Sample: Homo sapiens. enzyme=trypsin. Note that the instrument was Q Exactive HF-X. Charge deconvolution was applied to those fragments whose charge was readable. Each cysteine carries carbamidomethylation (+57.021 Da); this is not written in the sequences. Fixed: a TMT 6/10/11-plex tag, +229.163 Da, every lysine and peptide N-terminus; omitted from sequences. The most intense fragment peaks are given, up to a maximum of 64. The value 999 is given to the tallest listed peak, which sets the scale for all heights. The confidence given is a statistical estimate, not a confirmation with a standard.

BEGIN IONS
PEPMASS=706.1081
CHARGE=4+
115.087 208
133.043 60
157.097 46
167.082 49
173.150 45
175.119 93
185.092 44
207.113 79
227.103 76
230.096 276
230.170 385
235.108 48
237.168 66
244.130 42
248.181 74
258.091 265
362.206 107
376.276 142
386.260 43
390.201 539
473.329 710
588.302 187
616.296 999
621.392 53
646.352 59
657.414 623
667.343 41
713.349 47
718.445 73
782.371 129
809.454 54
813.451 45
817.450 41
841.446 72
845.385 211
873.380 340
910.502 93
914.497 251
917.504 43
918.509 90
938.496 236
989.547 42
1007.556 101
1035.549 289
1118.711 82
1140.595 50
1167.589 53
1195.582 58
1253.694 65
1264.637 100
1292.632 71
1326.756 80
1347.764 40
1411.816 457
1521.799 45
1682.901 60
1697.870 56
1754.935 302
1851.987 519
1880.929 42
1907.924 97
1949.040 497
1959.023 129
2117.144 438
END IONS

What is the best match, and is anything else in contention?
CPEPCPPPKCPEPCPSPK 0.99

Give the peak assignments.
133.043: C(cam) immonium
157.097: PS-CO internal
167.082: PS-H2O internal
185.092: PS internal
227.103: PE internal
230.096: PC-CO internal
230.170: cleaved tag
237.168: y_2++
258.091: PC internal
362.206: a_1
376.276: y_1
390.201: b_1
473.329: y_2
588.302: a_3
616.296: b_3
657.414: y_4
713.349: b_4
809.454: PPPKC internal
817.450: y_5
841.446: PKCPE internal
845.385: a_5
873.380: b_5
914.497: y_6
938.496: PPKCPE internal
1140.595: y_8
1521.799: b_9
1754.935: y_11
1851.987: y_12
1907.924: b_12
1949.040: y_13

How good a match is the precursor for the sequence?
Calculated m/z 706.1083 implies an error of -0.2 ppm.

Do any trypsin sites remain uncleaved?
Cleavage was missed after K9, for a total of 1.

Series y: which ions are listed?
y1, y2, y4, y5, y6, y8, y11, y12 and y13.

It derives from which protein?
Small proline-rich protein 2D (SPRR2D, P22532), residues 23 to 40.